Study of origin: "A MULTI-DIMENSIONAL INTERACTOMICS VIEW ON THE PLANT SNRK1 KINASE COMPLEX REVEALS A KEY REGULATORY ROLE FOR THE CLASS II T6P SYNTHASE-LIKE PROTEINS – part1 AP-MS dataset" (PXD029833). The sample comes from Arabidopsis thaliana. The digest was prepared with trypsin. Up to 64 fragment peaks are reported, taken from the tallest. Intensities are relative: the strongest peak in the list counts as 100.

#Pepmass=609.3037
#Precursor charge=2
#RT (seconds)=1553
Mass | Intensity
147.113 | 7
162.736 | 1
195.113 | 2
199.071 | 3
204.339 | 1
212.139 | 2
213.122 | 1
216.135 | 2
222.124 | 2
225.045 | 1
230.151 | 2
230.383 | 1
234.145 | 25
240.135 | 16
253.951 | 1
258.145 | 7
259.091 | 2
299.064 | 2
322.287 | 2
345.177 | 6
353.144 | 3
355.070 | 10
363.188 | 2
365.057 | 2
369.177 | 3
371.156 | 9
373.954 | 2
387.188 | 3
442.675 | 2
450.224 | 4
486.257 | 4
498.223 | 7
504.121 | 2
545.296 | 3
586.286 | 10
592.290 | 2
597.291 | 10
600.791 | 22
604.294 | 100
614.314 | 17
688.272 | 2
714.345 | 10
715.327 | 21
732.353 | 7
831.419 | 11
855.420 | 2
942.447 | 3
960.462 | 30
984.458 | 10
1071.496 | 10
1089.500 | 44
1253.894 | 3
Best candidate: KEEVQPGSESK
Confidence in the match: 99%
Modified residues: none
Elemental formula: C50H84N14O21
Error: -0.6 ppm
Intensity explained: 87%
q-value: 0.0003
Peak annotations:
y6 604.29
y10 1089.50
y9 960.46
y2 234.15
precursor-NH3^2 600.79
y7-NH3 715.33
b5 614.31
b2-H2O 240.14
y8 831.42
y6-H2O 586.29
b10 1071.50
y7-H2O 714.35
b9 984.46
b5-NH3 597.29
internal-PGSE 371.16
y1 147.11
y7 732.35
b2 258.15
y3-H2O 345.18
b4 486.26
y4 450.22
b3-H2O 369.18
y9-H2O 942.45
b3 387.19
b8 855.42
internal-EE 259.09
y3 363.19
a2 230.15
y2-H2O 216.14